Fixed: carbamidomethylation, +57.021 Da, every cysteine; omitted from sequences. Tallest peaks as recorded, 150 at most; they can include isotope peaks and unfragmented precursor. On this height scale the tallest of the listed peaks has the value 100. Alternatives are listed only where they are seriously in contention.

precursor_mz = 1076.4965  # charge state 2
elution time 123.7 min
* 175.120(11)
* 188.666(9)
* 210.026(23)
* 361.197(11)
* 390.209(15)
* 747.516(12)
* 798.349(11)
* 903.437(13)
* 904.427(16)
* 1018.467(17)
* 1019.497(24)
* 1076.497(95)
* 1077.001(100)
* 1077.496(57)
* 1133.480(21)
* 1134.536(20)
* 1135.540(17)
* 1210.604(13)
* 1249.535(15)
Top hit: FGRENLADDDMAQLWGTGR
Conf.: 0.90
Other contenders: none in contention
Modifications: none
Formula: C91H138N28O31S
Monoisotopic mass: 2150.9804 Da
Error: -0.9 ppm
Share of listed intensity explained: 80%
Bond coverage: 6 of 18
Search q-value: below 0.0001
Source protein: Uncharacterized protein (LtaPh_1507700, A0A640KDV4)
Location: 37-55
Assigned peaks:
y1 175.120
y4 390.209
y9 1019.497
y10 1134.536
b3 361.197
b8 903.437
b9 1018.467
b10 1133.480
prec^2+ 1076.497
prec^2+ isotope 1077.001
prec^2+ 2nd isotope 1077.496
y10 isotope 1135.540

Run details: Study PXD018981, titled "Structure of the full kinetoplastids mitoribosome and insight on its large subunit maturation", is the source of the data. Species in the dataset: Leishmania tarentolae and Trypanosoma cruzi cruzi. Peptides were generated by digestion with trypsin. Instrument | Q Exactive.